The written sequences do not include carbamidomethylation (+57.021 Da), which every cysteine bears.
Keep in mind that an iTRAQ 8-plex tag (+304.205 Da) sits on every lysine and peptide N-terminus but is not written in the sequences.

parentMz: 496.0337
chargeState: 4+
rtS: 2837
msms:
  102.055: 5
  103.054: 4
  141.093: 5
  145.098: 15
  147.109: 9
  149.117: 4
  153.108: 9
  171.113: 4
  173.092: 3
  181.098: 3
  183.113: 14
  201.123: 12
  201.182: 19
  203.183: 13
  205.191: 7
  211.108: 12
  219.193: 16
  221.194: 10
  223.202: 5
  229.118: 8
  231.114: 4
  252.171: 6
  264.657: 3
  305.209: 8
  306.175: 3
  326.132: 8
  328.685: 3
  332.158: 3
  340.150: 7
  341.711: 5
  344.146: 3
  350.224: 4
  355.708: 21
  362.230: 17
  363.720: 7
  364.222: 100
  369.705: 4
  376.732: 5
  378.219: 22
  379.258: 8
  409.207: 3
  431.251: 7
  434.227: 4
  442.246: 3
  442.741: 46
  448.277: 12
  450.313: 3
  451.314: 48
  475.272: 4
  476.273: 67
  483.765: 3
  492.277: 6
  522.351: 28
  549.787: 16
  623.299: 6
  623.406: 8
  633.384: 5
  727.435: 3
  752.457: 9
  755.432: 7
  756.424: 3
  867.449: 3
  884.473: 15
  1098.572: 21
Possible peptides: {"GNPT[Dehydrated]VEVDLFTAK": "85%"}
Elemental formula: C76[13C]14H145N21[15N]2O26 | Calculated mass: 1980.1142 Da | Backbone bonds with an ion: 8 of 12 | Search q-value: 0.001
Labelled peaks: 102.055 imm E, 305.209 whole tag, 362.230 b1, 376.732 y4-H2O++, 409.207 PT[Dehydrated]VE internal, 448.277 a2, 451.314 y1, 476.273 b2, 522.351 y2, 623.299 PT[Dehydrated]VEVD internal, 623.406 y3, 727.435 a5, 752.457 y4-H2O, 755.432 b5, 867.449 b6-NH3, 884.473 b6, 1098.572 b8

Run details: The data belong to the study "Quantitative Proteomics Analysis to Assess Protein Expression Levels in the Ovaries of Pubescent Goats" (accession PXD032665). The specimen is from Capra hircus. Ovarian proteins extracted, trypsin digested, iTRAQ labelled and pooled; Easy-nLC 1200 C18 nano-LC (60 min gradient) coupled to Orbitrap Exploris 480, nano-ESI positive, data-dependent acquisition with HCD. Sample details: strain: Anhui white goat; material: ovary; itraq mix: prepubertal and pubertal ovaries. The sample was digested using trypsin.